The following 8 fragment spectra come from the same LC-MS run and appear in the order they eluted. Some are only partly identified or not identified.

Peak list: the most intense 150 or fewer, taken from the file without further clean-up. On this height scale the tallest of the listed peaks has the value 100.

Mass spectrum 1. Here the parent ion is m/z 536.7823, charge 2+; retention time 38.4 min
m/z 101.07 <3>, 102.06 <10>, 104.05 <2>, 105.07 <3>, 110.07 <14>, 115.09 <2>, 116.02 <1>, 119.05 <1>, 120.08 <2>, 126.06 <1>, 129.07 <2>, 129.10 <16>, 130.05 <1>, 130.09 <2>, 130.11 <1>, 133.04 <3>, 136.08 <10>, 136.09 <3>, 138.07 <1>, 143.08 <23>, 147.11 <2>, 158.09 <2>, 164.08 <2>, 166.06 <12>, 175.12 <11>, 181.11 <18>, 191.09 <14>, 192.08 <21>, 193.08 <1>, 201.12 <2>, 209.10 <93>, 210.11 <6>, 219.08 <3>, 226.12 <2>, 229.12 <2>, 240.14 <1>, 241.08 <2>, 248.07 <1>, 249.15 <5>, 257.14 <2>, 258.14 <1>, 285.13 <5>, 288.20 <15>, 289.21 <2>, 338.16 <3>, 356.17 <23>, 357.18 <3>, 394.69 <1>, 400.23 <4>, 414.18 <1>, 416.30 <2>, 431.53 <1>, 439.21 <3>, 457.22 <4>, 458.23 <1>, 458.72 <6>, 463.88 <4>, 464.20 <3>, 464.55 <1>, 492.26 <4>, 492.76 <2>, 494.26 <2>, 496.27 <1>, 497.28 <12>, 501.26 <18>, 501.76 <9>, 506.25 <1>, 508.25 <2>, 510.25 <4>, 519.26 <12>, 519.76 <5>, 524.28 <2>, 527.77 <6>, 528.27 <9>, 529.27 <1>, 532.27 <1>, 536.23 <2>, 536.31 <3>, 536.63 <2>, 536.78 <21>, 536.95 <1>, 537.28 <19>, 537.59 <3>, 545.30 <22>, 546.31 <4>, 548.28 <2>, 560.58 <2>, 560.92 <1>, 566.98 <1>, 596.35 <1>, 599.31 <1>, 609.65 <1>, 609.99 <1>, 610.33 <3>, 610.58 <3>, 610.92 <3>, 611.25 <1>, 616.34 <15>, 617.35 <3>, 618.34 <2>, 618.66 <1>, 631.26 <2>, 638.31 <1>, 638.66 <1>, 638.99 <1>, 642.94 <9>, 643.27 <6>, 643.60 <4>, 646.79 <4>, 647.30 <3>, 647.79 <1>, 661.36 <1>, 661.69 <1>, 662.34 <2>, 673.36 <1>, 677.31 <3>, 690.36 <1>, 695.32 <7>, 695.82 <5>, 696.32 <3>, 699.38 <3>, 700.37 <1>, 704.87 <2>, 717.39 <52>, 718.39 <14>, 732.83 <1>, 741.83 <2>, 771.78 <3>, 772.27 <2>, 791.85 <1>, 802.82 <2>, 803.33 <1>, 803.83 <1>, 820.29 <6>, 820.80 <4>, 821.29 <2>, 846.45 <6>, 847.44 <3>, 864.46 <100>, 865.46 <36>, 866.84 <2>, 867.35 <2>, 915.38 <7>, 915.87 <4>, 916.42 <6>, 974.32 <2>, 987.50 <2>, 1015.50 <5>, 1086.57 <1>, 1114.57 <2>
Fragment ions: y1 (175.12), y5 (545.30), y6 (616.34), y7 (717.39), y8 (864.46), y9²⁺ (501.26), b2 (209.10), b3 (356.17), b4 (457.22), y1-NH3 (158.09), y6-NH3 (599.31), y7-H2O (699.38), y8-H2O (846.45), y9-H2O²⁺ (492.26), b3-H2O (338.16), b4-H2O (439.21), b5-H2O (510.25), a2 (181.11), prec-H2O²⁺ (527.77), prec-NH3²⁺ (528.27), prec²⁺ (536.78), internal HF-CO (257.14), internal HF (285.13), internal TAPS (357.18), Imm-H (110.07), Imm-F (120.08), b2 isotope (210.11), b4 isotope (458.23), y9-H2O²⁺ isotope (492.76), y9²⁺ isotope (501.76), prec²⁺ isotope (537.28), y5 isotope (546.31), y6 isotope (617.35), y7 isotope (718.39), y8 isotope (865.46)
Best match: AHFTAPSSVR (confidence 95%)
Calculated monoisotopic mass: 1071.5461 Da
Precursor mass error: +3.6 ppm
Explained intensity: 58%
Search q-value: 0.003

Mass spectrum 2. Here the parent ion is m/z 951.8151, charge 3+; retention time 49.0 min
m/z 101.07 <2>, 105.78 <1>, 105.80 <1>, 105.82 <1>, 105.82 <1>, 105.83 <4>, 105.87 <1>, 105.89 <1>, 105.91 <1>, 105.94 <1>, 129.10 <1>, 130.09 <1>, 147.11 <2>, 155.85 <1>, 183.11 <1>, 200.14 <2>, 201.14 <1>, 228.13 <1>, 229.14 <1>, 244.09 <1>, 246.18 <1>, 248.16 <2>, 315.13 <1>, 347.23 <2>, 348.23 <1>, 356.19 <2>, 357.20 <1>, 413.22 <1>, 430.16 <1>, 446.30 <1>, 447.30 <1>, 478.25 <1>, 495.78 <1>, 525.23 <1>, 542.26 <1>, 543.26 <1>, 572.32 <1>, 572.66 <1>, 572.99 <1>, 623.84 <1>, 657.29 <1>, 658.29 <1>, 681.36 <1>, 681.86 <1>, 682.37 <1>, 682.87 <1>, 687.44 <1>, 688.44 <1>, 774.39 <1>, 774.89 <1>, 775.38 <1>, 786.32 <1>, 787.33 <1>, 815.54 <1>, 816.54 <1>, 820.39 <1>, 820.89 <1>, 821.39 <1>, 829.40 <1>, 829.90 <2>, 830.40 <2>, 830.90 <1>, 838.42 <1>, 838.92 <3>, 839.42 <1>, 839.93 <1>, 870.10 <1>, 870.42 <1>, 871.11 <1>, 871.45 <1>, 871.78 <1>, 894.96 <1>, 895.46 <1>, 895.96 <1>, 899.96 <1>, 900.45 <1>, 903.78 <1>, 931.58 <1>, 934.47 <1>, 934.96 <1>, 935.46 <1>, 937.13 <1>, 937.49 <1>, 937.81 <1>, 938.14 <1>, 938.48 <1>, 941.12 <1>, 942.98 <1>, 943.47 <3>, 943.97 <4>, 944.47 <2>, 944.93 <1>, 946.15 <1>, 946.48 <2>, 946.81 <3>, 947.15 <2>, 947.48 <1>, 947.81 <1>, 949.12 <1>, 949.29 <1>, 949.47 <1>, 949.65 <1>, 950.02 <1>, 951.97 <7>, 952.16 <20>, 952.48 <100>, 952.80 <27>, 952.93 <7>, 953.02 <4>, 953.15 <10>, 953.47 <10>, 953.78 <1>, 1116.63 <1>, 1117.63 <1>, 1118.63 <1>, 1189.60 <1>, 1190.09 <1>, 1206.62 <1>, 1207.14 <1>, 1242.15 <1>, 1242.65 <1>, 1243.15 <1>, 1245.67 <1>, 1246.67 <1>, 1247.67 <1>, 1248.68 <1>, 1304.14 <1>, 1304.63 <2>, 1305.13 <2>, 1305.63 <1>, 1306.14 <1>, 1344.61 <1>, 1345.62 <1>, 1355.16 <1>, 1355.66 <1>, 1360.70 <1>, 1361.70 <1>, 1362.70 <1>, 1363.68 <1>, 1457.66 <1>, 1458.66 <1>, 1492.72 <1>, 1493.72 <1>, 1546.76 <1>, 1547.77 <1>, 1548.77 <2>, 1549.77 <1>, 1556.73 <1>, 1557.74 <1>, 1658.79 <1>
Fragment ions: none made
Best match: unknown

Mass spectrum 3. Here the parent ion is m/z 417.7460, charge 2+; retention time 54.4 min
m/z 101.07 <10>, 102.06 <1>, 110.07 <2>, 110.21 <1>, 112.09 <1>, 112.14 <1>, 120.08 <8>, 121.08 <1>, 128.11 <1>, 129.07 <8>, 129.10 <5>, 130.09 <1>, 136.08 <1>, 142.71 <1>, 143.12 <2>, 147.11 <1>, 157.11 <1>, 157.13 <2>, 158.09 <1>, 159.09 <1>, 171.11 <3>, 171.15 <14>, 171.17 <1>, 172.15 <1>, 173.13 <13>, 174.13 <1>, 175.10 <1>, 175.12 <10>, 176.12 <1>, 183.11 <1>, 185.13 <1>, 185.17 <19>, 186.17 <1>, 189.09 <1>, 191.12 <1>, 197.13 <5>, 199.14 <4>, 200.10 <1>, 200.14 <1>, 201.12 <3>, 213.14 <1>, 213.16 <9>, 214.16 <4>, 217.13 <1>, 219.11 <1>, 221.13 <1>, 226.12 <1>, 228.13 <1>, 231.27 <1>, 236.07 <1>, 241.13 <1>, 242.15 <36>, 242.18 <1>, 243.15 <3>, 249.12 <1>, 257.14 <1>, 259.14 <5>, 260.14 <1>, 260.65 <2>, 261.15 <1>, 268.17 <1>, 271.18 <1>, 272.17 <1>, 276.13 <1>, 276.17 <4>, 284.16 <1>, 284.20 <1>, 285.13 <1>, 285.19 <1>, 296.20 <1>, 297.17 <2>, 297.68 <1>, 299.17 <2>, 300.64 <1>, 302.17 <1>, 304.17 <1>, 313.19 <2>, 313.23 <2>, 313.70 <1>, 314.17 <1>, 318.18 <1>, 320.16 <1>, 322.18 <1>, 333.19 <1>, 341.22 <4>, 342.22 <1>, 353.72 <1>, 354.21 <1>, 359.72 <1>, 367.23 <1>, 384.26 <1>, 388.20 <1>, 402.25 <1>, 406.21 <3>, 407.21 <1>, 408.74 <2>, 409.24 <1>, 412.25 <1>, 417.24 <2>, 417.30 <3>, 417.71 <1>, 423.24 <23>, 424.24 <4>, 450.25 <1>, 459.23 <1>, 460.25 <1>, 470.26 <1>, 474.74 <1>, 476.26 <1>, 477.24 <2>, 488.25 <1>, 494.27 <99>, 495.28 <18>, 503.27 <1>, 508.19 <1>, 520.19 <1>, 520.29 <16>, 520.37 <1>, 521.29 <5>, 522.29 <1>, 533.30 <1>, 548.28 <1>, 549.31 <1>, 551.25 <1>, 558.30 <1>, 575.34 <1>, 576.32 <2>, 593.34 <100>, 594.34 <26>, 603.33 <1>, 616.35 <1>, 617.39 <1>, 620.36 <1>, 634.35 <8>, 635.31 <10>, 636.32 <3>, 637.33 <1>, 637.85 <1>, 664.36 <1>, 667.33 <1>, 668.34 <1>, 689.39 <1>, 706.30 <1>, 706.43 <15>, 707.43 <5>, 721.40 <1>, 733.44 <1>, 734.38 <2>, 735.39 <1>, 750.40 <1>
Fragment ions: y1 (175.12), y2 (276.17), y3 (423.24), y4 (494.27), y5 (593.34), y5²⁺ (297.17), y6 (706.43), y6²⁺ (353.72), b2 (129.07), b3 (242.15), b4 (341.22), y1-H2O (157.11), y1-NH3 (158.09), y2-NH3 (259.14), y3-NH3 (406.21), y4-H2O (476.26), y4-NH3 (477.24), y5-NH3 (576.32), y6-NH3 (689.39), a2 (101.07), a3 (214.16), prec-H2O²⁺ (408.74), internal VA-CO (143.12), internal AI-CO (157.13), internal VA (171.11), internal AI (185.13), internal IV-CO (185.17), internal AF-CO (191.12), internal IV (213.16), internal AF (219.11), internal FT-CO (221.13), internal FT (249.12), internal AIV (284.20), internal VAF (318.18), internal AFT (320.16), Imm-R-NH3 (112.09), Imm-F (120.08), Imm-F isotope (121.08), y1 isotope (176.12), internal IV-CO isotope (186.17), b3 isotope (243.15), y2-NH3 isotope (260.14), y5²⁺ isotope (297.68), b4 isotope (342.22), y6²⁺ isotope (354.21), y3-NH3 isotope (407.21), prec-H2O²⁺ isotope (409.24), y3 isotope (424.24), y4 isotope (495.28), y5 isotope (594.34), y6 isotope (707.43)
Best match: GAIVAFTR (confidence 90%)
Calculated monoisotopic mass: 833.4759 Da
Precursor mass error: +1.8 ppm
Explained intensity: 74%
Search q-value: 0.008

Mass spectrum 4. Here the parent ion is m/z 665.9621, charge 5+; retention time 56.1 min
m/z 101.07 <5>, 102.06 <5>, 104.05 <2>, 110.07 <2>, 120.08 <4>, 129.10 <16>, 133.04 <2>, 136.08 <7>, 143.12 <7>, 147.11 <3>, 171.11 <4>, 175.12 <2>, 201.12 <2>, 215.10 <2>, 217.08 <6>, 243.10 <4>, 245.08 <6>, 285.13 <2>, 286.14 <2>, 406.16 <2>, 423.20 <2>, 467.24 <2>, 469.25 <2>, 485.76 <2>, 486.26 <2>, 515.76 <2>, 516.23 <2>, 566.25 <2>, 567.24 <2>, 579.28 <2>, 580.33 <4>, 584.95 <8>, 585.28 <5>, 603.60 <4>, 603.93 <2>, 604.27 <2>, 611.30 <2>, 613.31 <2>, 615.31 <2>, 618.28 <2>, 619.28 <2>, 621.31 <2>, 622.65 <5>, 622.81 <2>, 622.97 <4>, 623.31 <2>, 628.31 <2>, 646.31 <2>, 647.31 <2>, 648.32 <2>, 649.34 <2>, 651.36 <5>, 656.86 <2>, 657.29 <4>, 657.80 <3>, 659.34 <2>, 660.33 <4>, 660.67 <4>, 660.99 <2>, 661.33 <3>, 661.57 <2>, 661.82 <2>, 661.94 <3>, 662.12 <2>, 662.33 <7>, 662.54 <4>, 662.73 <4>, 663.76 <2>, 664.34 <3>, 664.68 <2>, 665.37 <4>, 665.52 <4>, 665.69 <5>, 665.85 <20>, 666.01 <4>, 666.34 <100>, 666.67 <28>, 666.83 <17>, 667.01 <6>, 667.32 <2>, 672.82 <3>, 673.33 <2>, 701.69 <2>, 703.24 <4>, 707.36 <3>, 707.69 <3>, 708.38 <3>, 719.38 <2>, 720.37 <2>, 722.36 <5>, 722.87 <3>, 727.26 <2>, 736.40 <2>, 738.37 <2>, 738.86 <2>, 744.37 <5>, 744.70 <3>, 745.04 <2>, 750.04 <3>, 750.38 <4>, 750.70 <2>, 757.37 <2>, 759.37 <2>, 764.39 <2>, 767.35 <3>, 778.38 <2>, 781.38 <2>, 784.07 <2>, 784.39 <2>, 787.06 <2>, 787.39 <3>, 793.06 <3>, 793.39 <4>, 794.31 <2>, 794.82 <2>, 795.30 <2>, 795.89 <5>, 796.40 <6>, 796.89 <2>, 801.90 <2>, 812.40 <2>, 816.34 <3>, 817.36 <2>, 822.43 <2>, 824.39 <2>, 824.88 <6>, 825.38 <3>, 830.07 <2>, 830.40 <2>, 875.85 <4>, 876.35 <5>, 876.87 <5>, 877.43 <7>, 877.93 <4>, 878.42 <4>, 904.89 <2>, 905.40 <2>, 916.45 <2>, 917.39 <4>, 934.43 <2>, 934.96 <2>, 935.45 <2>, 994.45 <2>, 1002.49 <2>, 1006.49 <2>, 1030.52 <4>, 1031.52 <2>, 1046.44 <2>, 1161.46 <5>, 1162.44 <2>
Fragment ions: none made
Best match: unassigned

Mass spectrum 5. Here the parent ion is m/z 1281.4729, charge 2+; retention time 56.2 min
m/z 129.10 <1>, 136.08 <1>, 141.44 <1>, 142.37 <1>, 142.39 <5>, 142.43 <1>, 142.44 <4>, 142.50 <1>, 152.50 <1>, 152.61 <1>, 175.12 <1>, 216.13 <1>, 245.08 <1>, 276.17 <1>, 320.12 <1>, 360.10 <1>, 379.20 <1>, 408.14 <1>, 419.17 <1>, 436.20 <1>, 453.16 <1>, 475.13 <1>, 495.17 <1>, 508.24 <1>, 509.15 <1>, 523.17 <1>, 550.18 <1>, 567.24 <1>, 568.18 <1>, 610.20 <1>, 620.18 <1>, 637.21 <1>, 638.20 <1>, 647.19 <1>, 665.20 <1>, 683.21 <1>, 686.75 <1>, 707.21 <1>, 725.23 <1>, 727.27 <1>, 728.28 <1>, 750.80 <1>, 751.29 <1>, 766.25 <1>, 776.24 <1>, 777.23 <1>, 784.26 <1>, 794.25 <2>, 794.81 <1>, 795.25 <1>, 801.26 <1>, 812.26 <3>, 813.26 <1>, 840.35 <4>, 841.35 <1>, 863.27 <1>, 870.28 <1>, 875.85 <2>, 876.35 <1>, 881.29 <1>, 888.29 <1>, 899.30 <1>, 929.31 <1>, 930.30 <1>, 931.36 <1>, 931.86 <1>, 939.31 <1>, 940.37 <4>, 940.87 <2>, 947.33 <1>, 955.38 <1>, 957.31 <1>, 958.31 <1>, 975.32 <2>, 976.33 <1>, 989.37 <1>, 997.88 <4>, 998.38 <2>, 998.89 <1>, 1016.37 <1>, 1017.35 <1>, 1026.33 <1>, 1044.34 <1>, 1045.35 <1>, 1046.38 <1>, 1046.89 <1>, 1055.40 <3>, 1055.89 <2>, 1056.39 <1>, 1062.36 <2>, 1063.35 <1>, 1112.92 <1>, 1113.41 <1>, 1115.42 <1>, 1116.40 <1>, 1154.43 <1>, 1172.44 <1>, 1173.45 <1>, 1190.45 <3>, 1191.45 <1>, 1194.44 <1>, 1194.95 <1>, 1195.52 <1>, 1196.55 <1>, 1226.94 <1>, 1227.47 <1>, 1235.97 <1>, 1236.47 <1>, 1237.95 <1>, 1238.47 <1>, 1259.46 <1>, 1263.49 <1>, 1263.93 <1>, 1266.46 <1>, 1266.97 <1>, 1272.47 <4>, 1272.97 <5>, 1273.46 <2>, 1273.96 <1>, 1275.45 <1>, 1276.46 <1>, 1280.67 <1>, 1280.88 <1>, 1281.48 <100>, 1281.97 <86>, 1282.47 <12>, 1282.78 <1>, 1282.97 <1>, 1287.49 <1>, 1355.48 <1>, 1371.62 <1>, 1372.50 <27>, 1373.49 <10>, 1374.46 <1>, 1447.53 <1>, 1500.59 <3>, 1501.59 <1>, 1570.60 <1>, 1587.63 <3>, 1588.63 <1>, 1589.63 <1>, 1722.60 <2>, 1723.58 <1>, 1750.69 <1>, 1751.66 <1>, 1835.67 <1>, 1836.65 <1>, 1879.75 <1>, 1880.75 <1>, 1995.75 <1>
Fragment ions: none made
Best match: none found

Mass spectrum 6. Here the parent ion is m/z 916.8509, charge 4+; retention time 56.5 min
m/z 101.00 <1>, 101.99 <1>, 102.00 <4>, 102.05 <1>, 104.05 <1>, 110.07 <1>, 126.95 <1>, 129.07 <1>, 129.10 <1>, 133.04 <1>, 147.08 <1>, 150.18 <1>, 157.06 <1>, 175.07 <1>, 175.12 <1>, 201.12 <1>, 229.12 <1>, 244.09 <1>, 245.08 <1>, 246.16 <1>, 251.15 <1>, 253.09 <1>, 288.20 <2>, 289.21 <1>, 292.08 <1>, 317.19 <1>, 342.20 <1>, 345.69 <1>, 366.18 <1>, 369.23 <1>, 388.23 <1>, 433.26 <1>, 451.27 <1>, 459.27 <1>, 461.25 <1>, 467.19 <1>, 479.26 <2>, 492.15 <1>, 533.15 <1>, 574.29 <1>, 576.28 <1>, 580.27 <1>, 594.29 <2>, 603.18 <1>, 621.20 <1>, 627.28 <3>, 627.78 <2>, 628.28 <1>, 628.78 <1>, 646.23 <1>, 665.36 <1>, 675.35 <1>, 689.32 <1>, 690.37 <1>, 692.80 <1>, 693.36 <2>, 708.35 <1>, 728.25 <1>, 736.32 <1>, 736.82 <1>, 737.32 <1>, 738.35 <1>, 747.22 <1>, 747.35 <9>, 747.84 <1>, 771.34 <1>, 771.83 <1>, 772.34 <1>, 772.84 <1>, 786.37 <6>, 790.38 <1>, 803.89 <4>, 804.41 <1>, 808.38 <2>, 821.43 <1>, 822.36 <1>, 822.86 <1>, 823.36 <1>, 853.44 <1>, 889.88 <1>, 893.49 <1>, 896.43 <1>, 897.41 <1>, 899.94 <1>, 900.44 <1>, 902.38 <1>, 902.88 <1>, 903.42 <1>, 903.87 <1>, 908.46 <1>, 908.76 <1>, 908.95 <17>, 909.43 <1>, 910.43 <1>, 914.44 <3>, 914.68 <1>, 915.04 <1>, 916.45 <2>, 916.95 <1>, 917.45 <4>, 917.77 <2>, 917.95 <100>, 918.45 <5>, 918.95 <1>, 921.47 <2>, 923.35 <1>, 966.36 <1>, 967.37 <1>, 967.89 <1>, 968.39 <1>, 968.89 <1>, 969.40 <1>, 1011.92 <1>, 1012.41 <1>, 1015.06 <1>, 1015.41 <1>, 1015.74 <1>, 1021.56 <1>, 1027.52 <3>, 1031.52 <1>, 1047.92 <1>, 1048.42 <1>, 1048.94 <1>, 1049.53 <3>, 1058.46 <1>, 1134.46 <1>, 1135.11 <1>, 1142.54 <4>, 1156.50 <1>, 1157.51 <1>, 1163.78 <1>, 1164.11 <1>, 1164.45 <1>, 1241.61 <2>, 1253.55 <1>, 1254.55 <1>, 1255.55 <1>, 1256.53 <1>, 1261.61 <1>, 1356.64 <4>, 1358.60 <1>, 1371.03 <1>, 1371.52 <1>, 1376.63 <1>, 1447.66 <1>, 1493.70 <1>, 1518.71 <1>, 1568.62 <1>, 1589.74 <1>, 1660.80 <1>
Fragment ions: none made
Best match: unidentified

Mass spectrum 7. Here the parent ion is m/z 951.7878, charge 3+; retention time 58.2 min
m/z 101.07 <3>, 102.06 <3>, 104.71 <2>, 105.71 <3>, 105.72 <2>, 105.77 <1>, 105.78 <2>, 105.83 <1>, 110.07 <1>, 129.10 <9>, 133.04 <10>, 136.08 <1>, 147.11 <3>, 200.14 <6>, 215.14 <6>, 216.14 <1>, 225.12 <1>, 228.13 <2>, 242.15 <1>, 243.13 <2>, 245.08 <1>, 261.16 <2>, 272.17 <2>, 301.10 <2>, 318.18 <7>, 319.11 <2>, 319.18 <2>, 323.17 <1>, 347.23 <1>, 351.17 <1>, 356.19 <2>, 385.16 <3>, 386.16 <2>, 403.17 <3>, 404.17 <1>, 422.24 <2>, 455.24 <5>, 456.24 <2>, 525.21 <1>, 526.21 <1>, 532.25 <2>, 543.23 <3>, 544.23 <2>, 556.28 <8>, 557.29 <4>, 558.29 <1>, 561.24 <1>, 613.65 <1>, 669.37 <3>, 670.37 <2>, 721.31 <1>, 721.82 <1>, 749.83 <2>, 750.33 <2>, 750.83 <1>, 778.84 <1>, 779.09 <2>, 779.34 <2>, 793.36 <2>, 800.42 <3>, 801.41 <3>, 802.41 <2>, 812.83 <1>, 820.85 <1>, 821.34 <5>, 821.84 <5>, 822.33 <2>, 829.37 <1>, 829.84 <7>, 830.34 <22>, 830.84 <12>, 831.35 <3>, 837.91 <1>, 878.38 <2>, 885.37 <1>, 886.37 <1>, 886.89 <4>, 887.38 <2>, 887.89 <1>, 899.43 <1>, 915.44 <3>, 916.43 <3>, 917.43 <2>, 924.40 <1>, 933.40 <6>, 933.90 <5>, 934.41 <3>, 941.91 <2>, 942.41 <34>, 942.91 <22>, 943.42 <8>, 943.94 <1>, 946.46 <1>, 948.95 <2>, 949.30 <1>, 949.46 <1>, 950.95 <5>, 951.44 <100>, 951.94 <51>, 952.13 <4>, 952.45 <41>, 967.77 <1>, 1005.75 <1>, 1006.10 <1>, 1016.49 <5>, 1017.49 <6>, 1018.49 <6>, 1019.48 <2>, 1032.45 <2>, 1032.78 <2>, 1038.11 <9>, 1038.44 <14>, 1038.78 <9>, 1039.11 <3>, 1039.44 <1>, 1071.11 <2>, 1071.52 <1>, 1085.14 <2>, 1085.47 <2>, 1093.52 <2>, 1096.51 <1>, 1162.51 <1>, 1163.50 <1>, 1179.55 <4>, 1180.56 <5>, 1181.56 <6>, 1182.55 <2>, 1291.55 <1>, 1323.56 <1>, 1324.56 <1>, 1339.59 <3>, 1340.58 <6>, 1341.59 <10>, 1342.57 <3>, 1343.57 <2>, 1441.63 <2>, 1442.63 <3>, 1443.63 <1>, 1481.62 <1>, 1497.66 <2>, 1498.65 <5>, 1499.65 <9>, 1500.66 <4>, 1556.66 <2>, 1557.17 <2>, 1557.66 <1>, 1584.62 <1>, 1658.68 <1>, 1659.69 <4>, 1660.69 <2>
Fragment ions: none made
Best match: no confident match
Several fragments fit a peptide of similar m/z: ELC[Carbamidomethyl]GTC[Carbamidomethyl]YTDMITHGNK (2+, m/z 950.41): y1 (147.11), b2 (243.13), y2 (261.16), y3 (318.18), b3 (403.17), y4 (455.24), y5 (556.28), b5 (561.24), y6 (669.37), y8 (915.44), y9 (1016.49), y10 (1179.55)

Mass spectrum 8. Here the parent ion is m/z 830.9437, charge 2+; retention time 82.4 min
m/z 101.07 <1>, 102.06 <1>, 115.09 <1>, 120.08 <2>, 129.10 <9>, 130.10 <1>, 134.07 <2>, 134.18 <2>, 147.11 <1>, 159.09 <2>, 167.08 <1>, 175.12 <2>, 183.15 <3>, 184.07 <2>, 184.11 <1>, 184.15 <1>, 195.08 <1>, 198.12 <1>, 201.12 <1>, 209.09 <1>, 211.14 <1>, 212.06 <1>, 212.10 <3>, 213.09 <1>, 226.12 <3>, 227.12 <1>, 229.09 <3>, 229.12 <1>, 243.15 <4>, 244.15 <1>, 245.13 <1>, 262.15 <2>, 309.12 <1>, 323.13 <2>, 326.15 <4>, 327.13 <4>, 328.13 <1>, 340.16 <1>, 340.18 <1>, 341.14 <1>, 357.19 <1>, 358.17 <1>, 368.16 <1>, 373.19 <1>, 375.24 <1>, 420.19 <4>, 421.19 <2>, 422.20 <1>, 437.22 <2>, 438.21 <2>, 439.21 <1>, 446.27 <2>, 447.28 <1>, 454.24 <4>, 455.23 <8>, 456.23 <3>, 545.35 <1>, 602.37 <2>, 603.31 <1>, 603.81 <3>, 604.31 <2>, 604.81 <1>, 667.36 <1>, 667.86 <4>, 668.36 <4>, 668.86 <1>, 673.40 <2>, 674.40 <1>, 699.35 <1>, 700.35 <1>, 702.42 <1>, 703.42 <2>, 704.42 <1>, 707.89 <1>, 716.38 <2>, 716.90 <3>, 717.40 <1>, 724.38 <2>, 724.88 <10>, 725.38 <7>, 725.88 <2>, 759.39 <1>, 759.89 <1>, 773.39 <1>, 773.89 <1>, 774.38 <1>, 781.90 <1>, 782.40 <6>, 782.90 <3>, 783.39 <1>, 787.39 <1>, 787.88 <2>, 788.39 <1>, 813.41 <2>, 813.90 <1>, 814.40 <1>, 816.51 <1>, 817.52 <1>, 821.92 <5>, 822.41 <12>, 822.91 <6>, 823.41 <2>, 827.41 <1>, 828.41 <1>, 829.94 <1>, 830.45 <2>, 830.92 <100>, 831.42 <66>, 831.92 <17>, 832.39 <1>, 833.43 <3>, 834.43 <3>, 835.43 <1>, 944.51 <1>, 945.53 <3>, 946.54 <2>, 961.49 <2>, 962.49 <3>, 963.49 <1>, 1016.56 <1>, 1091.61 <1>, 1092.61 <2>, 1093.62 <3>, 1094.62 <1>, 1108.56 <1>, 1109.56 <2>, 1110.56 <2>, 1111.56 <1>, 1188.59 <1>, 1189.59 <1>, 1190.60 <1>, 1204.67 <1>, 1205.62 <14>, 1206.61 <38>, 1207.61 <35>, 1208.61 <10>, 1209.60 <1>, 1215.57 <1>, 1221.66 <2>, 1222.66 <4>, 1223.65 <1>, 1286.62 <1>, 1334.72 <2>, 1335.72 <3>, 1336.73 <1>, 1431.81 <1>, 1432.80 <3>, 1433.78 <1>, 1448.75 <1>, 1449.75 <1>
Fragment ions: none made
Best match: none found

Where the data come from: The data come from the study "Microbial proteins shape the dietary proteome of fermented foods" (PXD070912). Sample details: material: tempeh; extract: SDS lysate, S-Trap tryptic peptides. The proteins underwent trypsin digestion. Instrument used: Orbitrap Exploris 480. Fragmentation used: HCD.